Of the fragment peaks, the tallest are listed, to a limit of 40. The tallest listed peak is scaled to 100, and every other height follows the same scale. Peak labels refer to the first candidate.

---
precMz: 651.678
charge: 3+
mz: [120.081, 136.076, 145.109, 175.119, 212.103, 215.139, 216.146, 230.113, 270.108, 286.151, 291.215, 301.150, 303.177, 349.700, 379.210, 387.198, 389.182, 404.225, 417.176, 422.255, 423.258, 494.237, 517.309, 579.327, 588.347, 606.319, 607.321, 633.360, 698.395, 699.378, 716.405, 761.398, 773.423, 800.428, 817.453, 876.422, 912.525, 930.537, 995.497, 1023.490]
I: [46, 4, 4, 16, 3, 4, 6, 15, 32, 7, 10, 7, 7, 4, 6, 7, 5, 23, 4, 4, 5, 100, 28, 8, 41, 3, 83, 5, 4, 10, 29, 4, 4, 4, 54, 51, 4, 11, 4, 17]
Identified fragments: 120.081 is imm(F), 136.076 is imm(Y), 145.109 is intact tag, 175.119 is y(1)+, 212.103 is internal-TQ-H2O, 215.139 is internal-LT, 216.146 is b(1)+, 230.113 is internal-TQ, 270.108 is internal-PGD, 286.151 is y(2)-NH3+, 301.150 is internal-TQA, 303.177 is y(2)+, 349.700 is y(6)-H2O++, 379.210 is b(2)+, 387.198 is y(3)-NH3+, 404.225 is y(3)+, 417.176 is internal-PGDF, 494.237 is b(3)+, 517.309 is y(4)+, 579.327 is a(4)+, 588.347 is y(5)+, 607.321 is b(4)+, 698.395 is y(6)-H2O+, 699.378 is y(6)-NH3+, 716.405 is y(6)+, 761.398 is b(6)+, 800.428 is y(7)-NH3+, 817.453 is y(7)+, 876.422 is b(7)+, 912.525 is y(8)-H2O+, 930.537 is y(8)+, 995.497 is a(8)+, 1023.490 is b(8)+
Candidates, best first:
#1 [iTRAQ4plex]-AYDLPGDFLTQALTQR | firm, 99%
Molecular formula: C85[13C]3H137N22[15N]O27
Explained intensity: 95%
Cleavages seen: 14 of 15
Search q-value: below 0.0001
Organism: Mus musculus
Precursor neutral mass: 1952.012 Da
Stretches of unproven order: P5-G6

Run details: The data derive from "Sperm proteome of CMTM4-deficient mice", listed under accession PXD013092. Source organism: Mus musculus. Sample details: material: sperm; itraq mix: Cmtm4 knockout and wild type. Proteins were digested with trypsin. Instrument | Q Exactive.